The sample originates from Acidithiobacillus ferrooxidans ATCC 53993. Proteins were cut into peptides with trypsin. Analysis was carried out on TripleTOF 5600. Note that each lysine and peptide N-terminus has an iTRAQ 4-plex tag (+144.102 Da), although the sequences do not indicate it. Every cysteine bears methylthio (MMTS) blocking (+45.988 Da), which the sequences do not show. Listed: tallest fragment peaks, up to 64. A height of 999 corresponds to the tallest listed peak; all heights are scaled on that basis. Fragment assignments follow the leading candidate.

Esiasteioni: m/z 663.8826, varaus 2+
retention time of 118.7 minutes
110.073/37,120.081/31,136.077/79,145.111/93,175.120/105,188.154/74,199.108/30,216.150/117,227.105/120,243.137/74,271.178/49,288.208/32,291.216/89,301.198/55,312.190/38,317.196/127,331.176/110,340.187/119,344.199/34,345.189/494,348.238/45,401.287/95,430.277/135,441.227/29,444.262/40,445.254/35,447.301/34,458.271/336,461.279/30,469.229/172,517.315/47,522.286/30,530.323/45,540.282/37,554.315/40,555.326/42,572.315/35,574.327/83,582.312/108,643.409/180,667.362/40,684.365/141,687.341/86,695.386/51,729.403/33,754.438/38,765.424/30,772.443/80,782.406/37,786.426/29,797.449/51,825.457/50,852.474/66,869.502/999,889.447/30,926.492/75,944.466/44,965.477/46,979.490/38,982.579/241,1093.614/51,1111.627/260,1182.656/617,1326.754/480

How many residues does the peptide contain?
Peptide length = 10 residues.

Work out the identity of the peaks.
y1 +R = 175.120, y2 +L = 288.208, y3 +L = 401.287, y4 +E = 530.323, y5 +I = 643.409, y6 +E = 772.443, y7 +P = 869.502, y8 +L = 982.579, y9 +E = 1111.627, b1 +A = 216.150, b2 +E = 345.189, b3 +L = 458.271, b4 +P = 555.326, b5 +E = 684.365, b6 +I = 797.449, b7 +E = 926.492, y2-NH3 = 271.178, y6-H2O = 754.438, y7-NH3 = 852.474, y9-H2O = 1093.614, a1 = 188.154, a2 = 317.196, a3 = 430.277, int. ELP = 340.187, int. ELPE = 469.229, int. PEIEL = 582.312

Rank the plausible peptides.
#1 AELPEIELLR - 99%

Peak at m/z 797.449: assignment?
m/z 797.449 is assigned as b6, that is, the first 6 residues (AELPEI), charge 1+.

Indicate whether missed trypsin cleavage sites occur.
Count: 0.

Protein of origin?
Formamidopyrimidine-DNA glycosylase (DN052_05925, A0A2W1KJA1), residues 2 to 11 (other genes whose proteins hold it: 1).